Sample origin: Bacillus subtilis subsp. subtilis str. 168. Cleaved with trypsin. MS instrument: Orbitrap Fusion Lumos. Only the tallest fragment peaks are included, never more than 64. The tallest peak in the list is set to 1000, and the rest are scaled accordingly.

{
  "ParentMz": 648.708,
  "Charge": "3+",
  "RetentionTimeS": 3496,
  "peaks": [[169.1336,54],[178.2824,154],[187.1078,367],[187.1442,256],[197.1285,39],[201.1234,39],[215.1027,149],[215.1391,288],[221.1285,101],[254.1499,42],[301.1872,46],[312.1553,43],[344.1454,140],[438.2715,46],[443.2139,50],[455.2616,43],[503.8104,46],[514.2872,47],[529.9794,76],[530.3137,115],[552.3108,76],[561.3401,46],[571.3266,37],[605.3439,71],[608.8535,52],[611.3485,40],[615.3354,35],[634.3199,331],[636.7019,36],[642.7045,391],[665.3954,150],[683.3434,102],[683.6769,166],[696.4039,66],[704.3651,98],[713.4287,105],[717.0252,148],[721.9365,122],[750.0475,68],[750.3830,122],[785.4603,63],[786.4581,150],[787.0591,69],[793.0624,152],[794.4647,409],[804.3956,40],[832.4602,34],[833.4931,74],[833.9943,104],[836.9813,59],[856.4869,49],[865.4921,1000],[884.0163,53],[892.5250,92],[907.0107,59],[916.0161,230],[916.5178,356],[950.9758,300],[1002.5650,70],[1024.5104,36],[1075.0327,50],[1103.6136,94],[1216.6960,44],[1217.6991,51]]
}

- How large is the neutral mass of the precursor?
  1943.102 Da [(m/z − 1.00728) × 3].

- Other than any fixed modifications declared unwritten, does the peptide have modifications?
  Yes. To be listed: oxidation on M17.

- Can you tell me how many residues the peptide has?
  It contains 18 residues.

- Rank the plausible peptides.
  - LTGTELIITGIKPELAM(ox)K	0.99

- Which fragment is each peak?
  187.14 → a2
197.13 → b2-H2O
215.14 → b2
254.15 → b3-H2O
301.19 → y3-CH4SO
552.31 → y10++
608.85 → y11++
615.34 → b6
642.70 → prec-H2O+++
665.40 → y12++
704.37 → y6
713.43 → y13-NH3++
721.94 → y13++
786.46 → y14++
832.46 → y7
833.49 → y16-CH4SO++
833.99 → y16-CH4SO++ isotope
836.98 → y15++
856.49 → y16-H2O++
865.49 → y16++
884.02 → y17-CH4SO++
907.01 → y17-H2O++
916.02 → y17++
916.52 → y17++ isotope
1002.57 → y9
1103.61 → y10
1216.70 → y11
1217.70 → y11 isotope

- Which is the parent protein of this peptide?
  Blue-light photoreceptor (pfyP, O34627), residues 217 to 234.

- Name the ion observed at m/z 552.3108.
  The peak at m/z 552.3108 belongs to y10++, i.e. the last 10 residues (TGIKPELAMK), charge 2+.

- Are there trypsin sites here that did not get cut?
  No missed sites.

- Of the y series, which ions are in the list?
  y6, y7, y9, y10, y11, y12, y13, y14, y15, y16 and y17.